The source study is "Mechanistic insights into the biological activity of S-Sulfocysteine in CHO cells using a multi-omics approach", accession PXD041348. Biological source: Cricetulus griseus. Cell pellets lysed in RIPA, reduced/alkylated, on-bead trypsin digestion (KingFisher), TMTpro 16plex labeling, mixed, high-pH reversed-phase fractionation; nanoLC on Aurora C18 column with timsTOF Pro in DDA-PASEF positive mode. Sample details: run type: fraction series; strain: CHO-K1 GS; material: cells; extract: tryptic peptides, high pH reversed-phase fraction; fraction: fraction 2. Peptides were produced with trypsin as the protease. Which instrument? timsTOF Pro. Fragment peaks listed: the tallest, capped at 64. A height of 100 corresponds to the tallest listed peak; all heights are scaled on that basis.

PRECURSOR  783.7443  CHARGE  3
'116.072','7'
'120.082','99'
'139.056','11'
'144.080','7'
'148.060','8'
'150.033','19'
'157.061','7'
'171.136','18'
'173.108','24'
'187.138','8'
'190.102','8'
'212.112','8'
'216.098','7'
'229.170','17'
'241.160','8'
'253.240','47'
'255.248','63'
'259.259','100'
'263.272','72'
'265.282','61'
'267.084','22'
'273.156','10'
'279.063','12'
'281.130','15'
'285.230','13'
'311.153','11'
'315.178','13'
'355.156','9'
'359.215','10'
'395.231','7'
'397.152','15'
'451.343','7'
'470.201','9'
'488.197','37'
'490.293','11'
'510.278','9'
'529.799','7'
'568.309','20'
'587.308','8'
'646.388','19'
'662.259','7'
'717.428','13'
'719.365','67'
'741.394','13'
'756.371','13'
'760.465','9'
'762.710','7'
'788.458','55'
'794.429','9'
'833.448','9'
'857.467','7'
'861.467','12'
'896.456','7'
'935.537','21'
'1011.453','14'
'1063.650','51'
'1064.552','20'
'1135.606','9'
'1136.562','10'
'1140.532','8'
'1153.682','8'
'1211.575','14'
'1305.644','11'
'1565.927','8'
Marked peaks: 120.08 imm(F); 488.20 y_4; 646.39 b_3; 717.43 b_4; 760.47 a_5; 788.46 b_5; 935.54 b_6; 1064.55 b_7; 1135.61 b_8
Peptide matches:
1. [TMTpro]-INNAAFEAVVVTNTIPQED 85%
2. anything else 15%
PTMs: a TMTpro tag on the N-terminus; Calculated monoisotopic mass: 2348.2184 Da; Mass error: -3.1 ppm; Intensity explained: 22%; Bonds covered: 7 of 18; From protein: Ribose-phosphate pyrophosphokinase 2 (Prps2, A0A9J7JS90); Residues: 264-282; Organism: Cricetulus griseus; Peptide ends: one end was not made by the enzyme